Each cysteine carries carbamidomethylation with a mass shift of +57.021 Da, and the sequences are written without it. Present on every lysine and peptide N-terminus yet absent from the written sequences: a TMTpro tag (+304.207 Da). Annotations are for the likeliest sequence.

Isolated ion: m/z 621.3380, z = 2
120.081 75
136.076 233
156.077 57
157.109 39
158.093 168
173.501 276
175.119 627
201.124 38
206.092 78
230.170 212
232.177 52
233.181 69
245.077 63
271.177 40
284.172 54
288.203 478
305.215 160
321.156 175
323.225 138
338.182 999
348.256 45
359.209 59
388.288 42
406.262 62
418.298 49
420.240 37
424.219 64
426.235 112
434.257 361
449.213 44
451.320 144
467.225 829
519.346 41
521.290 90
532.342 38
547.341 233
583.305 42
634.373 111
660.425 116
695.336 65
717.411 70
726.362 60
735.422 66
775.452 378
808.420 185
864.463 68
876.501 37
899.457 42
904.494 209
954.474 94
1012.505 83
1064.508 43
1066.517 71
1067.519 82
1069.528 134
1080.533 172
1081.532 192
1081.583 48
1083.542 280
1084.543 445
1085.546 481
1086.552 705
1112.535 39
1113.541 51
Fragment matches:
y1: 175.119
y2: 338.182
y3: 467.225
y5: 695.336
y6: 808.420
b1: 434.257
b2: 547.341
b3: 660.425
b4: 775.452
b5: 904.494
y1-H2O: 157.109
y1-NH3: 158.093
y2-NH3: 321.156
y3-H2O: 449.213
a1: 406.262
a2: 519.346
a5: 876.501
internal DE: 245.077
imm(Y): 136.076
tag ion: 305.215
Proposed peptide: ELLDEYR
Confidence: 99%
Mods: only the fixed ones | Chemical formula: C49[13C]7H89N11[15N]2O18 | Calculated monoisotopic mass: 1240.6624 Da | Error: -0.8 ppm | Explained intensity: 47% | Bonds covered: 6 of 6 | Protein match: NADH dehydrogenase [ubiquinone] 1 alpha subcomplex subunit 13 (Yjefn3, A0ABK0LD16) | Neutral mass: 1240.661 Da | Stretches of unproven order: none

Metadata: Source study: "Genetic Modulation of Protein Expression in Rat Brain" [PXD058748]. Sample source (organism): Rattus norvegicus. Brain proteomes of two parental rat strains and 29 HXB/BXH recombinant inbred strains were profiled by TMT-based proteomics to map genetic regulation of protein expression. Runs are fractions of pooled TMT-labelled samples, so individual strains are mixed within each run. Cleavage enzyme: trypsin. MS/MS on Orbitrap Fusion, fragmentation by HCD.